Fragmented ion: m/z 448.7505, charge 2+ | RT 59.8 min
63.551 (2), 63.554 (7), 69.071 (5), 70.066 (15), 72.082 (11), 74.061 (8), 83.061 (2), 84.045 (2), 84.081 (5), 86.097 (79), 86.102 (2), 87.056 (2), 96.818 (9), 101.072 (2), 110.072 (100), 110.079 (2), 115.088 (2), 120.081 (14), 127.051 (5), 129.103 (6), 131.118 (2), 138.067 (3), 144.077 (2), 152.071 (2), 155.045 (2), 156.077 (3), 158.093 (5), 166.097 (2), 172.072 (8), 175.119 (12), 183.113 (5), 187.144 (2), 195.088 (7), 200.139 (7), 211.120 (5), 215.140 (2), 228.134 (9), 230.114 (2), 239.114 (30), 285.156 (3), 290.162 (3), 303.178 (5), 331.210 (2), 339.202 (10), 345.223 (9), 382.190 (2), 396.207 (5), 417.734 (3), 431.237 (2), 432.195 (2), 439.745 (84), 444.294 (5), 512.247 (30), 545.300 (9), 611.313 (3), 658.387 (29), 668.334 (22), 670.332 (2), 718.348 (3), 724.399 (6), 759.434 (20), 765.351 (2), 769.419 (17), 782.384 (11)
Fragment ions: T immonium (74.06), E-18 immonium (84.05), L/I immonium (86.10), H immonium (110.07), y(1)-17 (158.09), y(1) (175.12), internal TL-28 (187.14), a(2) (211.12), internal TL (215.14), b(2) (239.11), y(3) (345.22), p-18(2+) (439.75), y(5) (545.30), y(6) (658.39), y(7) (759.43)
Candidate: HTLAEIGR, probability 98%
Calculated mass: 895.4876 Da
Precursor mass error: -1.2 ppm
Share of listed intensity explained: 58%
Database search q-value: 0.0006
Order not fixed by the main ion series: A4-E5, I6-G7
Looks chimeric with: INGVSYSR (2+), giving b(2) (228.13), b(3) (285.16), y(4) (512.25), y(5) (611.31), y(6) (668.33)

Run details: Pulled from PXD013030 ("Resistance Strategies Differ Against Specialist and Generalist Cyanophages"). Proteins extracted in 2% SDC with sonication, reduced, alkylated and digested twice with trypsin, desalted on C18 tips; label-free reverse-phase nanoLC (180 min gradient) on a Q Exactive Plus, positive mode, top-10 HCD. Digestion was done with trypsin. Precursors were fragmented using HCD.